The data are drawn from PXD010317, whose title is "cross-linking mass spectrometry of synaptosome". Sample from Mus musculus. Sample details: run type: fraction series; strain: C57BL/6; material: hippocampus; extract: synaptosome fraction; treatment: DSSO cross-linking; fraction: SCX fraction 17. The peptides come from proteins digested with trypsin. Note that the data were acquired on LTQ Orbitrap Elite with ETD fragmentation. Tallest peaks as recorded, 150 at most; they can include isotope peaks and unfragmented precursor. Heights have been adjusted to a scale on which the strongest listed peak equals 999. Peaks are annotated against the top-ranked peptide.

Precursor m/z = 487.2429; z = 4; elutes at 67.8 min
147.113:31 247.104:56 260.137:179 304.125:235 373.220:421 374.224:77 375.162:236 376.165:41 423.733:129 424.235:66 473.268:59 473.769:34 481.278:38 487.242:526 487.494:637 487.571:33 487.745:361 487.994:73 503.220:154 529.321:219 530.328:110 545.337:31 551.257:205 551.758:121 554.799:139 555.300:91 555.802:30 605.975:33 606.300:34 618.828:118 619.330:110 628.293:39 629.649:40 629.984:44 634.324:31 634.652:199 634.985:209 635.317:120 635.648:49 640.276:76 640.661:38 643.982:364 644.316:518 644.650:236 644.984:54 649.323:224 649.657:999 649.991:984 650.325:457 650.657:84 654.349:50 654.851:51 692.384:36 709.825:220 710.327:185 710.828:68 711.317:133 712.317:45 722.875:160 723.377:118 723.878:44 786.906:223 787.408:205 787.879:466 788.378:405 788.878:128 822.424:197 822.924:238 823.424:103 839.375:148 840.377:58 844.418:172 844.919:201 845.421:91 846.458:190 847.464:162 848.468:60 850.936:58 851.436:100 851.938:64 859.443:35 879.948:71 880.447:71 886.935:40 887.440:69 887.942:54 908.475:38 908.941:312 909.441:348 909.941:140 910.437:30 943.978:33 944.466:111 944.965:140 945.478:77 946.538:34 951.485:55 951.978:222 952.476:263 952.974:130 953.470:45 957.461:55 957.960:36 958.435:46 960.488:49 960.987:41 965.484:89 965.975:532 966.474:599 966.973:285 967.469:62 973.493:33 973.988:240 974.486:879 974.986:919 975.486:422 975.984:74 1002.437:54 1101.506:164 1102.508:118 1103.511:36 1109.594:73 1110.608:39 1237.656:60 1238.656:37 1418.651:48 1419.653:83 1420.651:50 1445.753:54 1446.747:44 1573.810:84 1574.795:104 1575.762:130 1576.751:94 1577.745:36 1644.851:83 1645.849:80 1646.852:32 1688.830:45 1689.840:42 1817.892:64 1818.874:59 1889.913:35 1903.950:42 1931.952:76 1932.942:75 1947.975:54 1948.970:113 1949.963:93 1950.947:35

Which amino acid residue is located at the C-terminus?
K, lysine.

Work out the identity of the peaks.
147.113 y1, 247.104 c3, 260.137 z2, 304.125 c4, 373.220 z3, 374.224 z3 isotope, 375.162 c5, 376.165 c5 isotope, 423.733 z7^2+, 424.235 z7^2+ isotope, 473.268 z8^2+, 473.769 z8^2+ isotope, 487.242 precursor^4+, 487.494 precursor^4+ isotope, 487.745 precursor^4+ 2nd isotope, 487.994 precursor^4+ 3rd isotope, 503.220 c6, 529.321 z4, 530.328 z4+H, 545.337 y4, 551.257 c11^2+, 551.758 c11^2+ isotope, 554.799 z9^2+, 555.300 z9^2+ isotope, 555.802 z9^2+ 2nd isotope, 606.300 c17^3+, 618.828 z10^2+, 619.330 z10^2+ isotope, 628.293 c13^2+, 649.323 precursor^3+, 654.349 z11^2+, 654.851 z11^2+ isotope, 692.384 z5, 709.825 c14^2+, 710.327 c14^2+ isotope, 710.828 c14^2+ 2nd isotope, 711.317 c8, 712.317 c8 isotope, 722.875 z12^2+, 723.377 z12^2+ isotope, 723.878 z12^2+ 2nd isotope, 786.906 z13^2+, 787.408 z13^2+ isotope, 787.879 c15^2+, 788.378 c15^2+ isotope, 788.878 c15^2+ 2nd isotope, 822.424 z14^2+, 822.924 z14^2+ isotope, 823.424 z14^2+ 2nd isotope, 839.375 c9, 840.377 c9 isotope, 844.418 c16^2+, 844.919 c16^2+ isotope, 845.421 c16^2+ 2nd isotope, 846.458 z7, 847.464 z7+H, 848.468 z7+H isotope, 850.936 z15^2+, 851.436 z15^2+ isotope, 851.938 z15^2+ 2nd isotope, 908.941 c17^2+, 909.441 c17^2+ isotope, 909.941 c17^2+ 2nd isotope, 910.437 c17^2+ 3rd isotope, 946.538 z8+H, 1002.437 c10, 1101.506 c11, 1102.508 c11 isotope, 1103.511 c11 2nd isotope, 1109.594 z9+H, 1237.656 z10+H, 1238.656 z10+H isotope, 1418.651 c14, 1419.653 c14 isotope, 1420.651 c14 2nd isotope, 1445.753 z12+H, 1446.747 z12+H isotope, 1573.810 z13+H, 1644.851 z14+H, 1645.849 z14+H isotope, 1646.852 z14+H 2nd isotope

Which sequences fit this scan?
DGGGAQHAQYVGPYRLEK (99%)

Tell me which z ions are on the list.
z2, z3, z4, z5, z7, z8, z9, z10, z11, z12, z13, z14 and z15.

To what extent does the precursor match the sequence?
Calc. m/z 487.2433, error -0.9 ppm.

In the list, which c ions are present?
c3, c4, c5, c6, c8, c9, c10, c11, c13, c14, c15, c16 and c17.

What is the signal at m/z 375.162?
The signal at m/z 375.162 is annotated c5: the first 5 residues (DGGGA), charge 1+.